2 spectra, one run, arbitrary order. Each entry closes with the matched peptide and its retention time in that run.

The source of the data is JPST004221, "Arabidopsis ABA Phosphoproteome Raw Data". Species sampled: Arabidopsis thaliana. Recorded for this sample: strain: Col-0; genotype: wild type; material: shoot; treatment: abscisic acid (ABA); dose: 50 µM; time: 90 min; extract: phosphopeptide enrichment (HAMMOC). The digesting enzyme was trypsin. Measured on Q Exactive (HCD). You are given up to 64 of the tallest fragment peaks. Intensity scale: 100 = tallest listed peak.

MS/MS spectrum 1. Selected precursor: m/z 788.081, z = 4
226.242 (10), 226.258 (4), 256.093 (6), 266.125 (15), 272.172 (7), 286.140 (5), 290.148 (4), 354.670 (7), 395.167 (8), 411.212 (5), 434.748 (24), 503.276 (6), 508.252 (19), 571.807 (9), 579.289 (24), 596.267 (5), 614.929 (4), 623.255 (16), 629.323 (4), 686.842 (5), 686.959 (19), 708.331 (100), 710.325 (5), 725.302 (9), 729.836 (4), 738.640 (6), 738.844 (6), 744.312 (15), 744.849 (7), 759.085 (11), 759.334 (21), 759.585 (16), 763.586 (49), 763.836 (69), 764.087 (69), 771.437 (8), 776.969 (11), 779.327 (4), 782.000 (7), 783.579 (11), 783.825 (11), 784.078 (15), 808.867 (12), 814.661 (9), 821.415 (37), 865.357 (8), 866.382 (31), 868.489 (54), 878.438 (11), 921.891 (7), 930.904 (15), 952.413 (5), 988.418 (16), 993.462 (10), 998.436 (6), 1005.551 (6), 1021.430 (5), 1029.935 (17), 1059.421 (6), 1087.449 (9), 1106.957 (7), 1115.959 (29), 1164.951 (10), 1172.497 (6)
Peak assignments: [(266.125, "b2"), (286.140, "internal IGD"), (290.148, "b5 2+"), (354.670, "b6 2+"), (395.167, "b3"), (411.212, "b7 2+"), (434.748, "y7 2+"), (503.276, "y8 2+"), (508.252, "b4"), (571.807, "y9 2+"), (579.289, "b5"), (596.267, "b11-H3PO4 2+"), (629.323, "y10 2+"), (708.331, "b6"), (763.586, "prec-H3PO4 4+"), (763.836, "prec-H3PO4 4+ iso1"), (764.087, "prec-H3PO4 4+ iso2"), (771.437, "y6"), (776.969, "y19 3+"), (783.579, "prec-H2O 4+"), (783.825, "prec-NH3 4+"), (784.078, "prec-NH3 4+ iso1"), (808.867, "y13 2+"), (814.661, "y20 3+"), (821.415, "b7"), (866.382, "y14 2+"), (868.489, "y7"), (878.438, "b8"), (921.891, "y15-H2O 2+"), (930.904, "y15 2+"), (988.418, "y16 2+"), (993.462, "b9"), (1005.551, "y8"), (1029.935, "y17-H3PO4 2+"), (1087.449, "y18-H3PO4 2+"), (1115.959, "y19-H3PO4 2+"), (1164.951, "y19 2+"), (1172.497, "y20-H3PO4 2+")]
Candidate: HQEIAEIGDT(ph)DEDEDDDHHPPEELKR
Reliability: high, 99%
tR = 47.1 min

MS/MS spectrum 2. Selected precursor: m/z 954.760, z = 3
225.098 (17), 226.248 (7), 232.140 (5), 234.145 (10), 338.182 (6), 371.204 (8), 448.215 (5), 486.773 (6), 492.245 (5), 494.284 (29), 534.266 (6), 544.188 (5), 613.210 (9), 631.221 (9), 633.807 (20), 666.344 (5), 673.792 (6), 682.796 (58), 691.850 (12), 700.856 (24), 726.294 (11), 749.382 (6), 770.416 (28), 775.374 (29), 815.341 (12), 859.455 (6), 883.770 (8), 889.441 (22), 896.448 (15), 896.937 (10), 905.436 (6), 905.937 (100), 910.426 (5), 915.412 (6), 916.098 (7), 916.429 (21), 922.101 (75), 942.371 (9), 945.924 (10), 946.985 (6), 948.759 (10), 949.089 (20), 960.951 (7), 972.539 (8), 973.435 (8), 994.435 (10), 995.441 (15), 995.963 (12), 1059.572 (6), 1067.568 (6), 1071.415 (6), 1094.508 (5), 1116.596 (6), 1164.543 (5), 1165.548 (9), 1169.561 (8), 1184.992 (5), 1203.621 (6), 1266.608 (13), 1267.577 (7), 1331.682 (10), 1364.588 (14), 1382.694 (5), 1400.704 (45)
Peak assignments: [(225.098, "b2"), (234.145, "y2"), (338.182, "b3"), (371.204, "y3"), (486.773, "b9 2+"), (494.284, "b4"), (534.266, "y4"), (633.807, "y12-H3PO4 2+"), (666.344, "b13 2+"), (673.792, "y12-H2O 2+"), (682.796, "y12 2+"), (700.856, "b14-H3PO4 2+"), (749.382, "b15-H3PO4 2+"), (775.374, "y7"), (859.455, "b8"), (922.101, "prec-H3PO4 3+"), (942.371, "y8"), (948.759, "prec-H2O 3+"), (949.089, "prec-NH3 3+"), (960.951, "b18 2+"), (972.539, "b9"), (973.435, "y9-H3PO4"), (1059.572, "b10"), (1071.415, "y9"), (1116.596, "b11"), (1169.561, "y11-H3PO4"), (1184.992, "y22 2+"), (1203.621, "b12"), (1266.608, "y12-H3PO4"), (1331.682, "b13"), (1364.588, "y12"), (1400.704, "b14-H3PO4")]
Candidate: SHLRPPGNISGSQS(ph)PPVES(ph)PGSYHSK
Reliability: high, 98%
tR = 52.6 min